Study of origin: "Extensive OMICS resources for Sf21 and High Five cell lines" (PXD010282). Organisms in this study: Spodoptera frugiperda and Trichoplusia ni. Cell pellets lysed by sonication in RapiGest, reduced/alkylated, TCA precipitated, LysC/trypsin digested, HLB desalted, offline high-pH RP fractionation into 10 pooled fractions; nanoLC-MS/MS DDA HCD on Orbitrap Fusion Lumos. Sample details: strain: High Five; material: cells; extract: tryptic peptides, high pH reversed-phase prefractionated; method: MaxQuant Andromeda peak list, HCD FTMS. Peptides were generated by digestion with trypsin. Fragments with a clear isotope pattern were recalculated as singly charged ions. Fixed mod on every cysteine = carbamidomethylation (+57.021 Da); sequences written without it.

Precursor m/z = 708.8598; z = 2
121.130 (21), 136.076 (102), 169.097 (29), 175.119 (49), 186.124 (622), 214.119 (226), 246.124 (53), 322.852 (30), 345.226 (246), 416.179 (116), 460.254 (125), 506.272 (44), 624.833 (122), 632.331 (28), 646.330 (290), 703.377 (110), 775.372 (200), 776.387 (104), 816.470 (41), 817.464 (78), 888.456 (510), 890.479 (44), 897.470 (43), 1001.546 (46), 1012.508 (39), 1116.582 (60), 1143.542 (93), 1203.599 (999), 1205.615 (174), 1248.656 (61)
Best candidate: NVSDILEWN(+0.98)GIR
ID confidence: firm, 99%
Also possible: n/a
Calculated mass: 1415.7045 Da
Precursor error: +0.4 ppm
Explained intensity: 74%
Cleavages seen: 9 of 11
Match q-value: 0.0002
Annotated peaks: y1 = 175.12; y3 = 345.23; y4 = 460.25; y5 = 646.33; y6 = 775.37; y7 = 888.46; y8 = 1001.55; y9 = 1116.58; y10 = 1203.60; b2 = 214.12; b4 = 416.18; a2 = 186.12